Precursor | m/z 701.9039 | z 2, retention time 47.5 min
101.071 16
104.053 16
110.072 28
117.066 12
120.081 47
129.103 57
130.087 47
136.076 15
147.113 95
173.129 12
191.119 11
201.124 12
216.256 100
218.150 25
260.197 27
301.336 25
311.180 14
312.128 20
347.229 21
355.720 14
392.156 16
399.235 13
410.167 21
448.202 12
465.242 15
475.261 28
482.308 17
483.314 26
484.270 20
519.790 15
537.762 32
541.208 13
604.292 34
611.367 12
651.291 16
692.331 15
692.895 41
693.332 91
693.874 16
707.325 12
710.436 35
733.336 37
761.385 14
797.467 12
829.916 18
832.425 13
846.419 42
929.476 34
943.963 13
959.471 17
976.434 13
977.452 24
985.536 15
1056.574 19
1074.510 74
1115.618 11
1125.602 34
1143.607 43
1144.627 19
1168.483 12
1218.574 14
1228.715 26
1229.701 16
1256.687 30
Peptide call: RNLNLVSSTASIK 0.99
Formula: C59H107N19O20 | Matched intensity: 34% | Protein's organism: Mus musculus | Precursor neutral mass: 1401.793 Da | Residues whose order the peaks leave open: R1-L5, S8-T9
Marked peaks:
m/z 147.113: y1
m/z 129.103: y1-H2O
m/z 130.087: y1-NH3
m/z 1143.607: b11
m/z 692.895: prec-H2O^2+
m/z 710.436: b6
m/z 1125.602: b11-H2O
m/z 1256.687: b12
m/z 260.197: y2
m/z 347.229: y3
m/z 484.270: b9-H2O^2+
m/z 1056.574: b10
m/z 519.790: b10-H2O^2+
m/z 985.536: b9
m/z 355.720: b6^2+
m/z 399.235: b7^2+
m/z 611.367: b5
m/z 797.467: b7
m/z 1115.618: y11-NH3
Likely interfering peptide: QGGSPMIEGVDDAK (2+), giving y2 218.150, y4 448.202, y6 604.292, y7 733.336, y8 846.419, y10 1074.510, y12 1218.574

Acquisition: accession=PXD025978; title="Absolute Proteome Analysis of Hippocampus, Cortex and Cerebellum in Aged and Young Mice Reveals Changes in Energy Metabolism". Sample origin: Mus musculus. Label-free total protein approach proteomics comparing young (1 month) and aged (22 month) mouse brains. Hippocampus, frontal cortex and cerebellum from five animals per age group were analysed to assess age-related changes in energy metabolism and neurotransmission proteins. Sample details: strain: C57BL/10J; extract: SDS lysate, MED FASP LysC and trypsin digest. Proteolysis was carried out with trypsin. Acquisition details: instrument Q Exactive HF, fragmentation HCD.